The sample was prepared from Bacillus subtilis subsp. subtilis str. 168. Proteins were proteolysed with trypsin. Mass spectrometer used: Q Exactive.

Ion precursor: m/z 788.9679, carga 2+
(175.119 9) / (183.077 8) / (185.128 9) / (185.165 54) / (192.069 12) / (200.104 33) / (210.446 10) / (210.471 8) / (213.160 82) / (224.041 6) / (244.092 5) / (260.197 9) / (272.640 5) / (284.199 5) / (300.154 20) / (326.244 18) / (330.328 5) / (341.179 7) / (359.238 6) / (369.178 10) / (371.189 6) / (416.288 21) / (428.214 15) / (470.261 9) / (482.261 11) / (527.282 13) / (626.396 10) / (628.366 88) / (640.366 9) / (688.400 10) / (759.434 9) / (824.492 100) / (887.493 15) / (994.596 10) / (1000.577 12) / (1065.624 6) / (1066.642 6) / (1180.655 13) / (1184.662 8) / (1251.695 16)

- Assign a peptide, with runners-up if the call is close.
  IVIADAGLPVPDGVLK 99%

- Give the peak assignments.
  185.128 -> int. IA, 185.165 -> a2, 213.160 -> b2, 244.092 -> int. DAG, 260.197 -> y2, 284.199 -> int. VIA, 300.154 -> int. IAD, 326.244 -> b3, 369.178 -> int. VPDG, 416.288 -> y4, 482.261 -> int. PDGVL, 628.366 -> y6, 640.366 -> b7, 824.492 -> y8, 994.596 -> y10, 1065.624 -> y11, 1180.655 -> y12, 1251.695 -> y13

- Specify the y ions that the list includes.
  y2, y4, y6, y8, y10, y11, y12 and y13.

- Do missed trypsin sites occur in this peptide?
  None were missed.

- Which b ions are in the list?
  b2, b3 and b7.